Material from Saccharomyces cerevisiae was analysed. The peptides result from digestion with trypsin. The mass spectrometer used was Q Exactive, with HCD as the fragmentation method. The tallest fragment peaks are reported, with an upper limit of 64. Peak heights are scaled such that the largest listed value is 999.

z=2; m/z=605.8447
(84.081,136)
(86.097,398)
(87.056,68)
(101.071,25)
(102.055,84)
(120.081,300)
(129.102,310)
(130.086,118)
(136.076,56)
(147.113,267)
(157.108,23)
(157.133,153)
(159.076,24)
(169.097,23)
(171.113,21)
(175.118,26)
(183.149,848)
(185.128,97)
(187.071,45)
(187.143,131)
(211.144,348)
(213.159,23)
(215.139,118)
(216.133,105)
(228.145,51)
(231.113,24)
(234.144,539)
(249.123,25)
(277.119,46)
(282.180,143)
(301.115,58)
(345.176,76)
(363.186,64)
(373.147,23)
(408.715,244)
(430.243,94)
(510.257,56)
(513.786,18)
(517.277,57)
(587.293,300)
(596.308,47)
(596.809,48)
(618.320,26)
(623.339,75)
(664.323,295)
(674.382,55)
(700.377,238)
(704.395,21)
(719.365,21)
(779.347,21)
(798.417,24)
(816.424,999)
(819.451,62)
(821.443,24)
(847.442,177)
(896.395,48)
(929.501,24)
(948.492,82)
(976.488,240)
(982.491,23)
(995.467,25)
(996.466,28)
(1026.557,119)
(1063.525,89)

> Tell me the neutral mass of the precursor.
1209.675 Da = 2 × (m/z − 1.00728).

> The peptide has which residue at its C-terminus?
Lysine, i.e. K.

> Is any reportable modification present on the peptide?
None.

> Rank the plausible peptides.
LAPIPTTSPWK - high, 99%

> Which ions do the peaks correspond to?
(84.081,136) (imm(K-NH3))
(86.097,398) (imm(L/I))
(87.056,68) (n/a)
(101.071,25) (n/a)
(102.055,84) (n/a)
(120.081,300) (n/a)
(129.102,310) (y1-H2O)
(130.086,118) (y1-NH3)
(136.076,56) (n/a)
(147.113,267) (y1)
(157.108,23) (n/a)
(157.133,153) (a2)
(159.076,24) (n/a)
(169.097,23) (n/a)
(171.113,21) (n/a)
(175.118,26) (n/a)
(183.149,848) (n/a)
(185.128,97) (b2)
(187.071,45) (n/a)
(187.143,131) (n/a)
(211.144,348) (n/a)
(213.159,23) (n/a)
(215.139,118) (n/a)
(216.133,105) (n/a)
(228.145,51) (n/a)
(231.113,24) (n/a)
(234.144,539) (n/a)
(249.123,25) (n/a)
(277.119,46) (n/a)
(282.180,143) (b3)
(301.115,58) (n/a)
(345.176,76) (n/a)
(363.186,64) (n/a)
(373.147,23) (n/a)
(408.715,244) (y7²⁺)
(430.243,94) (y3)
(510.257,56) (n/a)
(513.786,18) (y9²⁺)
(517.277,57) (y4)
(587.293,300) (n/a)
(596.308,47) (n/a)
(596.809,48) (n/a)
(618.320,26) (y5)
(623.339,75) (n/a)
(664.323,295) (n/a)
(674.382,55) (n/a)
(700.377,238) (n/a)
(704.395,21) (n/a)
(719.365,21) (y6)
(779.347,21) (n/a)
(798.417,24) (y7-H2O)
(816.424,999) (y7)
(819.451,62) (n/a)
(821.443,24) (n/a)
(847.442,177) (n/a)
(896.395,48) (n/a)
(929.501,24) (y8)
(948.492,82) (n/a)
(976.488,240) (n/a)
(982.491,23) (n/a)
(995.467,25) (n/a)
(996.466,28) (n/a)
(1026.557,119) (y9)
(1063.525,89) (n/a)

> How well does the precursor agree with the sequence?
The expected m/z is 605.8452, making the error -0.8 ppm.